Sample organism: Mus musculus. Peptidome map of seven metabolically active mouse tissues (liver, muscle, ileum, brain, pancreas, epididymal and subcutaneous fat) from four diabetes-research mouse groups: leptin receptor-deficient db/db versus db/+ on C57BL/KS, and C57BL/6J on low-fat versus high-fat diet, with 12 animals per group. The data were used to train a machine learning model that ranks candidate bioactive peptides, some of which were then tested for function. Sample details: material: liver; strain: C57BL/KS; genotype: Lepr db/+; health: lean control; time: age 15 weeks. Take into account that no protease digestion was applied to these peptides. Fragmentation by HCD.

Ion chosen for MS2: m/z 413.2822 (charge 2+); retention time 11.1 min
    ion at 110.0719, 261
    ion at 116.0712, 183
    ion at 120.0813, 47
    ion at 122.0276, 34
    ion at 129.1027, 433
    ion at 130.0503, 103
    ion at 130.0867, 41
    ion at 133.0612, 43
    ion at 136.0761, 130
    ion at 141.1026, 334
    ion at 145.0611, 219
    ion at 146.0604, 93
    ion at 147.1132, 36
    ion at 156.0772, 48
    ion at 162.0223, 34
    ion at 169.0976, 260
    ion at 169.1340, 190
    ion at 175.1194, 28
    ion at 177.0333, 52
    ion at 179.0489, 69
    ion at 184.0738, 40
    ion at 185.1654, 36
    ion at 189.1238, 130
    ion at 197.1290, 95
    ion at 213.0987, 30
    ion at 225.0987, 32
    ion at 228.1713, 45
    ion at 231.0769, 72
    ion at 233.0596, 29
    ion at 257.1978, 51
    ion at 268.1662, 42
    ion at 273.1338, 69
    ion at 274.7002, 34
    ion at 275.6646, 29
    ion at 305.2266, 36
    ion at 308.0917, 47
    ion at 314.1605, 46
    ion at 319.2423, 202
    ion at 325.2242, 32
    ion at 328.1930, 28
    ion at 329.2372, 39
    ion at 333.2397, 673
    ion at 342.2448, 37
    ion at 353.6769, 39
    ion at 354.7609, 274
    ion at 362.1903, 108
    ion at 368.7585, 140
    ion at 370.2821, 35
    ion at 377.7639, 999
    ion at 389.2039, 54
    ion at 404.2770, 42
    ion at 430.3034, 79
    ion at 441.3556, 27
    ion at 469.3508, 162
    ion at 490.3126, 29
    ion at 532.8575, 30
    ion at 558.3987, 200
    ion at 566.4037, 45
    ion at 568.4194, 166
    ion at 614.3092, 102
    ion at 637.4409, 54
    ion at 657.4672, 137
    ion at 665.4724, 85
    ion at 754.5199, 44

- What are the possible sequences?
  APVKKLVA 0.99

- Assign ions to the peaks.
  a2 (141.1026); b2 (169.0976); y2 (189.1238); b3 (268.1662); internal PVK (325.2242); y6 2+ (329.2372); b7 2+ (368.7585); internal KKL (370.2821); y7 2+ (377.7639); prec-H2O 2+ (404.2770); y4 (430.3034); internal VKKL (469.3508); y5 (558.3987); internal PVKKL (566.4037); b6 (637.4409); y6 (657.4672); internal PVKKLV (665.4724); y7 (754.5199)